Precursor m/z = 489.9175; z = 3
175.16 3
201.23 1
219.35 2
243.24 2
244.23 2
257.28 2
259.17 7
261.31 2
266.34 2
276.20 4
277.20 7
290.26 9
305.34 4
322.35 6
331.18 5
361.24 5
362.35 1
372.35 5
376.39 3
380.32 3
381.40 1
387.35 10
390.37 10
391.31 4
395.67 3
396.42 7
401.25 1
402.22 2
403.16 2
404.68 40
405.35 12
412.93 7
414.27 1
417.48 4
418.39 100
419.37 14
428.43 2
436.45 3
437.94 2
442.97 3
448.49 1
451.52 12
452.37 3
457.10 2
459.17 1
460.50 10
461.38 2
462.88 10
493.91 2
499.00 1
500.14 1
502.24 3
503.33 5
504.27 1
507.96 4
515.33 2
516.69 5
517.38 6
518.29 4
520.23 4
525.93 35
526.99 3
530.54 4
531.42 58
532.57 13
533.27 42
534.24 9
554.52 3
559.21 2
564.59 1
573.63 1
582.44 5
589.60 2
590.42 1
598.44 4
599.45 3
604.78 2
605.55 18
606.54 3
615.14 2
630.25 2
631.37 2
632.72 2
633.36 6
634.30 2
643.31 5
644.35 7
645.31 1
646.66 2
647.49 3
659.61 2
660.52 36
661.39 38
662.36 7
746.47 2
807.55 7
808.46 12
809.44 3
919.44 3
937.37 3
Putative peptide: [iTRAQ8plex]-LLEM[Oxidation]QDGADR
ID confidence: near certain
Modified residues: an iTRAQ 8-plex tag on the N-terminus and oxidation on M4
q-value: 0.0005
Residues the ladder does not order: L1-L2, D6-G7
Fragment assignments: 175.16 [y1], 290.26 [y2], 361.24 [y3], 533.27 [y5], 661.39 [y6], 808.46 [y7], 404.68 [y7^2], 937.37 [y8], 531.42 [b2], 660.52 [b3], 807.55 [b4], 460.50 [y8-H2O^2], 390.37 [a1], 418.39 [b1 or y4], 525.93 [y9^2 or b6^2], 362.35 [y3 13C], 532.57 [b2 13C], 534.24 [y5 13C], 662.36 [y6 13C], 809.44 [y7 13C]

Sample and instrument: The sample analysed here came from Rattus rattus. The sample: material: INS-1E insulinoma cells; strain: INS-1E. Proteolytic enzyme: trypsin. Spectra were acquired by CID fragmentation; the instrument was LTQ Orbitrap Velos. Expect fragment mass errors of up to 0.5 m/z.